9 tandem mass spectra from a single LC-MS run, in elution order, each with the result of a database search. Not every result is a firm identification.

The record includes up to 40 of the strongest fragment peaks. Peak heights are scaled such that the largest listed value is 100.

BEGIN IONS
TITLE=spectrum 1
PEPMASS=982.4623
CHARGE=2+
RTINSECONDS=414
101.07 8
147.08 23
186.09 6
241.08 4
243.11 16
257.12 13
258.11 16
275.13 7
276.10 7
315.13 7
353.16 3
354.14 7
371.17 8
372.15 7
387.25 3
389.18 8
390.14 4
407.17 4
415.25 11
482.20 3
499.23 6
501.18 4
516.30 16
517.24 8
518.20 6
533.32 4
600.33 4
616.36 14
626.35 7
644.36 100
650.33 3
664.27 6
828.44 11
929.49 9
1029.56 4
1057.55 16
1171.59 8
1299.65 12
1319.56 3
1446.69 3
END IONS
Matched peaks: 101.07 imm Q, 147.08 y1, 186.09 int(QG), 243.11 int(QN), 257.12 y2-H2O, 258.11 y2-NH3, 275.13 y2, 276.10 int(QM[Oxidation]), 315.13 y3-NH3, 371.17 y4-H2O, 372.15 y4-NH3, 387.25 a2, 389.18 y4, 390.14 int(NQM[Oxidation]), 415.25 b2, 516.30 b3, 517.24 y5, 518.20 int(QNQM[Oxidation]), 616.36 a4, 626.35 b4-H2O, 644.36 b4, 664.27 y6, 828.44 b6, 929.49 b7, 1057.55 b8, 1171.59 b9, 1299.65 b10, 1319.56 y12, 1446.69 b11
Suggested sequence: [TMT6plex]-GQTQPSTQNQM[Oxidation]QGGQQ via the M+1 peak - 0.99

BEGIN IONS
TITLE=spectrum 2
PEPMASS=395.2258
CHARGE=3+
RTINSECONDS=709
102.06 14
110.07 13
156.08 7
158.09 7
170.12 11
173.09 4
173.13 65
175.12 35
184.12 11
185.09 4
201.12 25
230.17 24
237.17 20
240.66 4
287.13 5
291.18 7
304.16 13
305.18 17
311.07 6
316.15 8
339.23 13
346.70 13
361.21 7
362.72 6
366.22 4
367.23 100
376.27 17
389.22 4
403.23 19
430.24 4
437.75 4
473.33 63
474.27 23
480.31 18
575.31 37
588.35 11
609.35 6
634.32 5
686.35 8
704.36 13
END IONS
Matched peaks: 102.06 imm E, 110.07 imm H, 158.09 y1-NH3, 173.09 int(TA), 175.12 y1, 184.12 b1++, 230.17 whole tag, 240.66 b2++, 287.13 y2-NH3, 304.16 y2, 305.18 b3++, 339.23 a1, 346.70 b4-H2O++, 367.23 b1, 389.22 p-H2O+++, 403.23 y3, 474.27 y4, 480.31 b2, 575.31 y5, 609.35 b3, 686.35 y6-H2O, 704.36 y6
Suggested sequence: [TMT6plex]-HIETAVER - 0.99

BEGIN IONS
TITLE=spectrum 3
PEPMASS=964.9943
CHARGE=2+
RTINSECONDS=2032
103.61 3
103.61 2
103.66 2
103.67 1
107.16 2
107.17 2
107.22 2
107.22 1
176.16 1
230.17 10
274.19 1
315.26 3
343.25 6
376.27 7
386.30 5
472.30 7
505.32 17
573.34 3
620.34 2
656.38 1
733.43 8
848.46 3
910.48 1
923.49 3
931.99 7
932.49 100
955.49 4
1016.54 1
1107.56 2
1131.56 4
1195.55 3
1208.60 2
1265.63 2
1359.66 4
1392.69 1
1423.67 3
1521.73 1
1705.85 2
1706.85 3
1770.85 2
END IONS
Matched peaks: 230.17 whole tag, 315.26 a1, 343.25 b1, 376.27 y1, 472.30 b2, 505.32 y2, 573.34 b3, 620.34 y3, 656.38 b4-CH4SO, 733.43 y4, 848.46 y5, 932.49 p-CH4SO++, 955.49 p-H2O++, 1107.56 y7, 1131.56 b8-CH4SO, 1195.55 b8, 1208.60 y8, 1359.66 b10-CH4SO, 1392.69 y10-CH4SO, 1423.67 b10, 1521.73 y11-CH4SO
Suggested sequence: [TMT6plex]-LETM[Oxidation]TC[Carbamidomethyl]VDLDEK[TMT6plex] via the M+1 peak - 0.99

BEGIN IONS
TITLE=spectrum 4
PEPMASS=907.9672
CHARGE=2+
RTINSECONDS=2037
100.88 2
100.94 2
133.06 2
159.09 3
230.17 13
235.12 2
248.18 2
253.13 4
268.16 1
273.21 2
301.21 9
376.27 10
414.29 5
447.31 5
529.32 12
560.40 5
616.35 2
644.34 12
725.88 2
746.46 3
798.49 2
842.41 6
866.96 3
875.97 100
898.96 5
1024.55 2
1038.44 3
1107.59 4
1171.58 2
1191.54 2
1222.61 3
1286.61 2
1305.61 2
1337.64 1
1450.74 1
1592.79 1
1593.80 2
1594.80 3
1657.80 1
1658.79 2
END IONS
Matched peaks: 230.17 whole tag, 273.21 a1, 301.21 b1, 376.27 y1, 414.29 b2, 447.31 y2, 529.32 b3, 560.40 y3, 616.35 a4, 644.34 b4, 746.46 y5, 842.41 b6-CH4SO, 875.97 p-CH4SO++, 898.96 p-H2O++, 1024.55 y7, 1107.59 y8-CH4SO, 1171.58 y8, 1191.54 b9-CH4SO, 1222.61 y9-CH4SO, 1286.61 y9, 1337.64 y10-CH4SO
Suggested sequence: [TMT6plex]-ALDDM[Oxidation]DYGELAK[TMT6plex] - 0.99

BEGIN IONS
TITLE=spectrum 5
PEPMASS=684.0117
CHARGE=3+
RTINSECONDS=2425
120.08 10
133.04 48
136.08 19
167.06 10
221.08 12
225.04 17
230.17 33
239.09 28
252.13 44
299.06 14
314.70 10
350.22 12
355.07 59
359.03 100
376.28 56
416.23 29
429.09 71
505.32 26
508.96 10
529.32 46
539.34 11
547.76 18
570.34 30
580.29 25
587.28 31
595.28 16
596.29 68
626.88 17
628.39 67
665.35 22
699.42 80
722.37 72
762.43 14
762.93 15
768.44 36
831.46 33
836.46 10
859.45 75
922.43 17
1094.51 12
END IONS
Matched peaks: 133.04 imm C(cam), 230.17 whole tag, 252.13 int(PPG), 376.28 y1, 416.23 b2, 505.32 y2, 529.32 b3, 547.76 y7++, 587.28 y8-H2O++, 596.29 y8++, 628.39 b4, 665.35 y3, 699.42 b5, 722.37 y4, 831.46 a6, 859.45 b6, 922.43 y5-H2O, 1094.51 y7
Suggested sequence: [TMT6plex]-ADLVAC[Carbamidomethyl]PPGW[Dioxidation]GC[Carbamidomethyl]EK[TMT6plex] - 0.85

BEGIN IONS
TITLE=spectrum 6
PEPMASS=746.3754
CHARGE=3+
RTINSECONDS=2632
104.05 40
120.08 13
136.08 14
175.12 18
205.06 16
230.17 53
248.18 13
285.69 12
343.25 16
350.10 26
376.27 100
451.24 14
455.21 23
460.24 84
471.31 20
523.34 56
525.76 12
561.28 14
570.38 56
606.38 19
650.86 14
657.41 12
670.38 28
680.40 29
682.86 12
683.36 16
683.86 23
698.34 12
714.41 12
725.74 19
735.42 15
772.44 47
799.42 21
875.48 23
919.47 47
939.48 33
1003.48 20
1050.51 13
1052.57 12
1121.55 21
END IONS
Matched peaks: 104.05 imm M, 120.08 imm F, 230.17 whole tag, 343.25 b1, 350.10 int(SDM[Oxidation]), 376.27 y1, 471.31 b3, 523.34 y2, 570.38 b4, 657.41 b5, 772.44 b6, 919.47 b7, 1003.48 y6, 1050.51 b8, 1121.55 b9
Suggested sequence: [TMT6plex]-IAGVSDM[Oxidation]MALGM[Dioxidation]EMFK[TMT6plex] - 0.55; alternatively [TMT6plex]-IAGVSDM[Oxidation]MALGMEM[Dioxidation]FK[TMT6plex] - 0.30
Positional isomers that this scan does not fully resolve.

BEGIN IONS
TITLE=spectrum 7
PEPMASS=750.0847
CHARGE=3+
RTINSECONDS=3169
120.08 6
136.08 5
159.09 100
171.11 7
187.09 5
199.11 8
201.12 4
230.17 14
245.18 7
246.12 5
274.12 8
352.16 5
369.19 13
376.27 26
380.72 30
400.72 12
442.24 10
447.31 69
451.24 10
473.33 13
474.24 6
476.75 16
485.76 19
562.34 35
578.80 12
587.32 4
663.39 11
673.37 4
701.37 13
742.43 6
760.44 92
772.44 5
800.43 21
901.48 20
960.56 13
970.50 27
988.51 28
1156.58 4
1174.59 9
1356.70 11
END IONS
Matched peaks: 159.09 imm W, 171.11 int(IG), 199.11 int(PT), 201.12 int(VT), 230.17 whole tag, 246.12 int(SW-CO), 274.12 int(SW), 376.27 y1, 380.72 y5++, 447.31 y2, 474.24 b2, 562.34 y3, 587.32 b3, 663.39 y4, 673.37 a5, 701.37 b5, 742.43 y5-H2O, 760.44 y5, 772.44 a6, 800.43 b6, 901.48 b7, 960.56 y7, 970.50 b8-H2O, 988.51 b8, 1156.58 b9-H2O, 1174.59 b9, 1356.70 b11-H2O
Suggested sequence: [TMT6plex]-EDIGGVTSWISLPTN[Deamidated]AK[TMT6plex] via the M+1 peak - 0.90

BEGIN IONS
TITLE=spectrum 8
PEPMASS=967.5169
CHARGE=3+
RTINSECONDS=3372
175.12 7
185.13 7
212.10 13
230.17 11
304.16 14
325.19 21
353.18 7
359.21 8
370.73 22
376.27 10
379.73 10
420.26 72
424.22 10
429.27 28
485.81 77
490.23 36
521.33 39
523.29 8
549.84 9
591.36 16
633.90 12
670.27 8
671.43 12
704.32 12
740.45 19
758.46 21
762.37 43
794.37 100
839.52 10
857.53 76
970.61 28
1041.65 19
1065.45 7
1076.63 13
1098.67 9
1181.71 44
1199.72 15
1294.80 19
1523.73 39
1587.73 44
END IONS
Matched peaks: 175.12 y1, 185.13 int(LA), 230.17 whole tag, 304.16 y2, 353.18 int(PPSA), 424.22 int(PPSAA), 490.23 y4, 523.29 int(PPSAAV), 671.43 b4, 704.32 y6, 740.45 b5-H2O, 758.46 b5, 762.37 y15-CH4SO++, 794.37 y15++, 839.52 b6-H2O, 857.53 b6, 970.61 b7, 1041.65 b8, 1065.45 y9, 1098.67 b9, 1181.71 b10-H2O, 1199.72 b10, 1294.80 b11-H2O, 1523.73 y15-CH4SO, 1587.73 y15
Suggested sequence: [TMT6plex]-LTNLSVLAGTIPPSAAVVM[Oxidation]DVDGEER via the M+1 peak - 0.99

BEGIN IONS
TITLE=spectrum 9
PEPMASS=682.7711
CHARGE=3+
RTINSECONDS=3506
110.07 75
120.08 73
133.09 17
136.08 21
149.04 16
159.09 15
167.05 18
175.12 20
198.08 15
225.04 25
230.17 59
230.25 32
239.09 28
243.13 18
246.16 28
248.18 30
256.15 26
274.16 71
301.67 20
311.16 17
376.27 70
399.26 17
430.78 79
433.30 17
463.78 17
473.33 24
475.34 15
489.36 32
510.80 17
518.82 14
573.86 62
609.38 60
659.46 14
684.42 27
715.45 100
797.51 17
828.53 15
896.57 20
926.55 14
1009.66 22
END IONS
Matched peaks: 110.07 imm H, 230.17 whole tag, 376.27 y1, 489.36 y2, 518.82 y7++, 573.86 b10++, 609.38 b11++, 715.45 y4, 797.51 b7, 828.53 y5, 896.57 b8, 1009.66 b9
Suggested sequence: [TMT6plex]-GLILGGGVIHAIPELK[TMT6plex] via the M+1 peak - 0.99

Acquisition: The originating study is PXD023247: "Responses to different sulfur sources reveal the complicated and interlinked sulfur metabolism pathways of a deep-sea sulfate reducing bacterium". Material from Oceanidesulfovibrio marinus was analysed. Sample details: run type: fraction series; strain: CS1; material: cells. Enzyme: trypsin. The spectra come from Q Exactive Plus, and fragmentation was by HCD.